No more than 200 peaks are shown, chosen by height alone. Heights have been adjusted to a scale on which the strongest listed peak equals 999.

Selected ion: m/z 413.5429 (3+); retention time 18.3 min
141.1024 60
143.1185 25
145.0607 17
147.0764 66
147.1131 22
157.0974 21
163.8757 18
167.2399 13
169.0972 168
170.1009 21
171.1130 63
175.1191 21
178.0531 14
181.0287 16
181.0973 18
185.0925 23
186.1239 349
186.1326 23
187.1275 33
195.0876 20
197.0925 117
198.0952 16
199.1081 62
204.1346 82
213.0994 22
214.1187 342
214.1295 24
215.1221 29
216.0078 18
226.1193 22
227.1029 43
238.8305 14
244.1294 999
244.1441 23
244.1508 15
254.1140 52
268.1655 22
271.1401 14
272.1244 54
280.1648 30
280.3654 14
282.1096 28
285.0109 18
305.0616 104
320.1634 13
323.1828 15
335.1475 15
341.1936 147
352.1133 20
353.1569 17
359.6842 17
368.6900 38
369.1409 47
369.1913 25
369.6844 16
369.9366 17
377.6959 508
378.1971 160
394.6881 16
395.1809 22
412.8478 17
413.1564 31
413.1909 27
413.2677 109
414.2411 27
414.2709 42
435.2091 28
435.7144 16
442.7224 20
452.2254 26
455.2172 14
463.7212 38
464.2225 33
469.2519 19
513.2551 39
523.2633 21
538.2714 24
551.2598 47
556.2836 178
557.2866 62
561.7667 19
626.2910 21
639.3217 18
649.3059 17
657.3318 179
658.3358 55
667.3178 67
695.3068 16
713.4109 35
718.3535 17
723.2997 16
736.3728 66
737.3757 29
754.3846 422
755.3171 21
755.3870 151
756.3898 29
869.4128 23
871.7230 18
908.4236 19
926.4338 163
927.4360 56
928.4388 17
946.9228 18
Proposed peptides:
1) VNVGDPTSQHGK: near certain, 99%
Formula: C51H83N17O19 | Precursor error: +1.4 ppm | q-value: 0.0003 | Observed mass: 1237.607 Da | Order taken from the database: V1-N2
Peak assignments: 147.1131 -> y1; 157.0974 -> internal VG; 171.1130 -> internal PT-CO; 181.0973 -> internal PT-H2O; 186.1239 -> a2; 187.1275 -> a2 13C; 195.0876 -> internal HG; 197.0925 -> b2-NH3; 198.0952 -> b2-NH3 13C; 199.1081 -> internal PT; 204.1346 -> y2; 214.1187 -> b2; 215.1221 -> b2 13C; 271.1401 -> internal NVG; 272.1244 -> internal VGD; 320.1634 -> y6-H2O++; 323.1828 -> y3-H2O; 335.1475 -> internal SQH-H2O; 341.1936 -> y3; 353.1569 -> internal SQH; 368.6900 -> y7-H2O++; 369.1913 -> y7-H2O++ 13C; 377.6959 -> y7++; 378.1971 -> y7++ 13C; 435.2091 -> y8++; 435.7144 -> y8++ 13C; 452.2254 -> y4-NH3; 463.7212 -> y9++; 464.2225 -> y9++ 13C; 469.2519 -> y4; 513.2551 -> y10++; 538.2714 -> y5-H2O; 551.2598 -> internal PTSQH; 556.2836 -> y5; 557.2866 -> y5 13C; 561.7667 -> y11-NH3++; 639.3217 -> y6-H2O; 657.3318 -> y6; 658.3358 -> y6 13C; 736.3728 -> y7-H2O; 737.3757 -> y7-H2O 13C; 754.3846 -> y7; 755.3870 -> y7 13C; 756.3898 -> y7 13C2; 869.4128 -> y8; 908.4236 -> y9-H2O; 926.4338 -> y9; 927.4360 -> y9 13C; 928.4388 -> y9 13C2

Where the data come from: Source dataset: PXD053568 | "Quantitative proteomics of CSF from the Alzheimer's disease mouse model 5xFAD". Organism: Mus musculus. Recorded for this sample: material: cerebrospinal fluid. Proteins were subjected to digestion with trypsin. Instrument: Q Exactive HF, HCD.